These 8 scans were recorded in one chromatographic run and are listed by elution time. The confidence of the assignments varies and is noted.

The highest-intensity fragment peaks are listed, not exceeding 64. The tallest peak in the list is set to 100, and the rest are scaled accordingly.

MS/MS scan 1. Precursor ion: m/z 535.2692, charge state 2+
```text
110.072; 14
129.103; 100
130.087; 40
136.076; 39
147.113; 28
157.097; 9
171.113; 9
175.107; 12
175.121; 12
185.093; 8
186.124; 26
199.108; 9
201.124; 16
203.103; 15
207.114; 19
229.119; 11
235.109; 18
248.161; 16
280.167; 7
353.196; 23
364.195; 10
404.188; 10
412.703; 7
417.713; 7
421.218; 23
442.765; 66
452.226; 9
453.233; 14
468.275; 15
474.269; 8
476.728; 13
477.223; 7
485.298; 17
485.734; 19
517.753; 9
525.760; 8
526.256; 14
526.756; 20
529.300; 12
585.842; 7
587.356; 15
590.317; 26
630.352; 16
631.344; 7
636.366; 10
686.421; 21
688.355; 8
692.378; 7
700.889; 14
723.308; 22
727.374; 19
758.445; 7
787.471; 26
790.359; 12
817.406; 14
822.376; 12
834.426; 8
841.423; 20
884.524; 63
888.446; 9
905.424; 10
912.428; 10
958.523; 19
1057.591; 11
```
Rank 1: VENHGGEVTK
Confidence in the match: firm
Could also be: none
Elemental formula: C44H72N14O17
Theoretical neutral mass: 1068.5200 Da
Source protein: Small ribosomal subunit protein bS6 (rpsF, A0A1M6D3X8)
Order taken from the database: G5-E7
Ions assigned:
110.072	immonium H
129.103	y1-H2O
130.087	y1-NH3
147.113	y1
201.124	a2
229.119	b2
248.161	y2
364.195	y7^2+
412.703	y8-NH3^2+
421.218	y8^2+
476.728	y9-H2O^2+
477.223	y9-NH3^2+
485.734	y9^2+
526.756	precursor-NH3^2+
590.317	y6
723.308	b7
727.374	y7
822.376	b8
841.423	y8

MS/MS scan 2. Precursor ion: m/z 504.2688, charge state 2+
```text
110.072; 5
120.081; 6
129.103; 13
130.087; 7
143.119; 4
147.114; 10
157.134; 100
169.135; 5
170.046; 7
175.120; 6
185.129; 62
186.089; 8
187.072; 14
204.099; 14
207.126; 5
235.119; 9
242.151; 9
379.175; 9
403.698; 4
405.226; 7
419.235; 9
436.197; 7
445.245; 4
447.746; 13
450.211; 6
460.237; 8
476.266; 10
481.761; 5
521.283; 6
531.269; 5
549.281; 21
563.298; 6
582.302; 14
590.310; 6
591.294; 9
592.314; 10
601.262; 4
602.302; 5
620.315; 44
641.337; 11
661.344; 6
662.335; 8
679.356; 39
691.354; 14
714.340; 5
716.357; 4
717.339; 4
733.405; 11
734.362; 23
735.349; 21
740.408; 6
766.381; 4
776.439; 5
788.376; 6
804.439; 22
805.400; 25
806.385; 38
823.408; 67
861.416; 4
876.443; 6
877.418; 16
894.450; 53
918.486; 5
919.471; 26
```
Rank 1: LAGSPHGLANA
Confidence in the match: firm
Could also be: none
Elemental formula: C43H70N14O14
Theoretical neutral mass: 1006.5196 Da
Source protein: Protease HtpX homolog (htpX, A0A1M6MHD0)
Order taken from the database: none
Ions assigned:
110.072	immonium H
157.134	a2
185.129	b2
186.089	y2-H2O
187.072	y2-NH3
204.099	y2
207.126	internal PH-CO
235.119	internal PH
242.151	b3
379.175	internal GSPH
403.698	y9-NH3^2+
405.226	internal PHGL
445.245	y5
476.266	internal PHGLA
563.298	b6
582.302	y6
590.310	internal PHGLAN
602.302	b7-H2O
620.315	b7
662.335	y7-NH3
679.356	y7
733.405	b8
766.381	y8
804.439	b9
805.400	y9-H2O
806.385	y9-NH3
823.408	y9
876.443	y10-H2O
877.418	y10-NH3
894.450	y10
918.486	b10

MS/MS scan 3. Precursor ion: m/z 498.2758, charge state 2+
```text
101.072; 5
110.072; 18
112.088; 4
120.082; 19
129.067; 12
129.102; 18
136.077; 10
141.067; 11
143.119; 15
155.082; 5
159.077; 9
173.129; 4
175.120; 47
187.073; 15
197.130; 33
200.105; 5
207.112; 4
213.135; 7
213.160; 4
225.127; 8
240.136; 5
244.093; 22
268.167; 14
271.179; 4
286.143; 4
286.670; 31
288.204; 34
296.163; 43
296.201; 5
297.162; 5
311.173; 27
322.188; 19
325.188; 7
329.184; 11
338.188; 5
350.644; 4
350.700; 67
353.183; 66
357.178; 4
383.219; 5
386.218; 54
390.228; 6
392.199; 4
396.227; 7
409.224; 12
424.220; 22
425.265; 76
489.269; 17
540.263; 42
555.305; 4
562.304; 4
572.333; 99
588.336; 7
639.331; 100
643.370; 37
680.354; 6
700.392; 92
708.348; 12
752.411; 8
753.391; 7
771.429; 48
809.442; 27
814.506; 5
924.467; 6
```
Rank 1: [Glu->pyro-Glu]-ELAGAFHLR
Confidence in the match: fair
Could also be: none
Ions assigned:
101.072	internal AG-CO
110.072	immonium H
112.088	immonium R-NH3
120.082	immonium F
129.067	internal AG
175.120	y1
197.130	a2
200.105	internal AGA
207.112	b2-H2O
225.127	b2
268.167	a3
271.179	y2-NH3
286.670	y4^2+
288.204	y2
296.163	b3
322.188	y5^2+
325.188	a4
350.700	y6^2+
353.183	b4
386.218	y7^2+
396.227	a5
424.220	b5
425.265	y3
489.269	precursor-H2O^2+
555.305	y4-NH3
572.333	y4
643.370	y5
680.354	a7
700.392	y6
708.348	b7
771.429	y7

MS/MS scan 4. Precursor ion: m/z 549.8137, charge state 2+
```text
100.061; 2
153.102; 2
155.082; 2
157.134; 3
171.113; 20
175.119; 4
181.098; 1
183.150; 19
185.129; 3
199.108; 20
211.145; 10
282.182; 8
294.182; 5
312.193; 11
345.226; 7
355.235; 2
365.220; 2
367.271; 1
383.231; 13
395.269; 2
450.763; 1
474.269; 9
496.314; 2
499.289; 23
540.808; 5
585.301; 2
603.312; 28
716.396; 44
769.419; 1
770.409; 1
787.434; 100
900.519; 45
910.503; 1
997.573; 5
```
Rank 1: TPIAIEEGLR
Confidence in the match: firm
Could also be: none
Elemental formula: C48H83N13O16
Theoretical neutral mass: 1097.6081 Da
Order taken from the database: G8-L9
Ions assigned:
157.134	internal IA-CO
171.113	a2
175.119	y1
181.098	b2-H2O
183.150	internal PI-CO
185.129	internal IA
199.108	b2
211.145	internal PI
282.182	internal PIA
294.182	b3-H2O
312.193	b3
345.226	y3
355.235	a4
365.220	b4-H2O
383.231	b4
395.269	internal PIAI
450.763	y8^2+
474.269	y4
496.314	b5
499.289	y9^2+
540.808	precursor-H2O^2+
585.301	y5-H2O
603.312	y5
716.396	y6
769.419	y7-H2O
770.409	y7-NH3
787.434	y7
900.519	y8
997.573	y9

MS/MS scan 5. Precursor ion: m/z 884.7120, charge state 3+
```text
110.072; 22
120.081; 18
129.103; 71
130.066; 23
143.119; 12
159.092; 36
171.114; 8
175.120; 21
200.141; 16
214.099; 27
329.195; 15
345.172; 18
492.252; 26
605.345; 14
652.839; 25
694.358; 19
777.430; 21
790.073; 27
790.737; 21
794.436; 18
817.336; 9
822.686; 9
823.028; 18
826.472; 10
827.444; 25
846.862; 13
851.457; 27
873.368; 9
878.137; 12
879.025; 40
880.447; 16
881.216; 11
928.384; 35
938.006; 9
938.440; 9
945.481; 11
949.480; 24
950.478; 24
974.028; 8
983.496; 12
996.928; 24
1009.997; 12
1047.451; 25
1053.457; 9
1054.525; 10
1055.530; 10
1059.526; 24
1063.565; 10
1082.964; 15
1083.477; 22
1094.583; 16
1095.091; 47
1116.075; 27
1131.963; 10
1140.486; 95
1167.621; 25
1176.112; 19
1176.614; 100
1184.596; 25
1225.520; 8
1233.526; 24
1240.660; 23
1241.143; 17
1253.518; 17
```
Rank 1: WWDATHYALFNGDDEDSTTMVR with a sodium ion in place of a proton (+21.982 Da); the site is not settled
Confidence in the match: good
Could also be: none
Source protein: Fe-S oxidoreductase (SAMN02745219_02671, A0A1M6JQL7)
Ions assigned:
110.072	immonium H
120.081	immonium F
159.092	immonium W
175.120	y1
345.172	a2
694.358	y6
822.686	y21^3+
823.028	y21^3+ isotope
846.862	y15^2+
938.440	y8
996.928	y17^2+
1047.451	y18^2+
1053.457	y9
1082.964	y19^2+
1131.963	y20-NH3^2+
1140.486	y20^2+
1233.526	y21^2+

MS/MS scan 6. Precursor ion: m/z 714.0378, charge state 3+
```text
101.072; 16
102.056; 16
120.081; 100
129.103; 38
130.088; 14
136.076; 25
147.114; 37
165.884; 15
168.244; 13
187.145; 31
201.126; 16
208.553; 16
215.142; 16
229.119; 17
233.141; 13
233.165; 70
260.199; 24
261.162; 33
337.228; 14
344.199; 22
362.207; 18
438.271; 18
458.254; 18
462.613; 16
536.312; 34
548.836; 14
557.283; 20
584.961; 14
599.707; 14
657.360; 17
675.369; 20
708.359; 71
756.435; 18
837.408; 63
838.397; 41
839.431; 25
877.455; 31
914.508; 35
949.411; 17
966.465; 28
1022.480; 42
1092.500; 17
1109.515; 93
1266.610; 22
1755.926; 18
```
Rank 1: FLTLAEVTGVSGQEGDFE[Methyl]VK
Confidence in the match: speculative
Could also be: none
Ions assigned:
101.072	immonium Q
102.056	immonium E
120.081	immonium F
129.103	y1-H2O
130.088	y1-NH3
147.114	y1
187.145	internal LT-CO
201.126	internal VT
215.142	internal LT
229.119	internal EV
233.165	a2
261.162	b2
344.199	b3-H2O
362.207	b3
536.312	y4
657.360	b6-H2O
675.369	b6
708.359	y6
756.435	b7-H2O
837.408	y7
914.508	b9-H2O
1022.480	y9
1092.500	y10-NH3
1109.515	y10

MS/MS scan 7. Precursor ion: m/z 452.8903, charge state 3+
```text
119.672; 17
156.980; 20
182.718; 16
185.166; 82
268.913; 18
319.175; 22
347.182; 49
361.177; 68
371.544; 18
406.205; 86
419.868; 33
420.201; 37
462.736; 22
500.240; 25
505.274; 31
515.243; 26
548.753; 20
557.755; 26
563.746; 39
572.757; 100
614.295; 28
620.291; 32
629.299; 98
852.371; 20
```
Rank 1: VLDLLEMVSGSR with a calcium ion in place of two protons (+37.947 Da); the site is not settled
Confidence in the match: good
Could also be: none
Source protein: NADH-quinone oxidoreductase subunit D (nuoD, A0A1M6KVT4)
Ions assigned:
185.166	a2
319.175	y3
406.205	y4
419.868	y11^3+
420.201	y11^3+ isotope
505.274	y5
515.243	y9^2+
563.746	y10-H2O^2+
572.757	y10^2+
620.291	y11-H2O^2+
629.299	y11^2+

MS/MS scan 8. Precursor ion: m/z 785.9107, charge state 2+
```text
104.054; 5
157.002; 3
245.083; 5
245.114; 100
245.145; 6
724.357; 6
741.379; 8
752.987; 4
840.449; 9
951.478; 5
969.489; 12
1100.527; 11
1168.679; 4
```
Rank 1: QALLDEAVEMLIPE
Confidence in the match: good
Could also be: none
Elemental formula: C69H115N15O24S
Theoretical neutral mass: 1569.7960 Da
Source protein: Trigger factor (tig, A0A1M6IYP4)
Order taken from the database: Q1-A7, P13-E14
Ions assigned:
104.054	immonium M
245.114	y2
724.357	b7-NH3
741.379	b7
840.449	b8
951.478	b9-H2O
969.489	b9
1100.527	b10

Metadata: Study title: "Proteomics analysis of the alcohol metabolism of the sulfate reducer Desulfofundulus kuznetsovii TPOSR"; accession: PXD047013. Sampled organism(s): Desulfofundulus sp. TPOSR. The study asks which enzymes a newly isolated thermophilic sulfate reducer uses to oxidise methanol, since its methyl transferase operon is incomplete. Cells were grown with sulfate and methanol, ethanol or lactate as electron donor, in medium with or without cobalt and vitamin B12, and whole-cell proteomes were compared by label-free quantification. Sample conditions: strain: TPOSR (DSM 110707); genome: GCF_011393055.1; material: cells; treatment: lactate (20 mM) as electron donor; time: mid-exponential phase. The protease here was trypsin. Measured on Orbitrap Exploris 480 (HCD).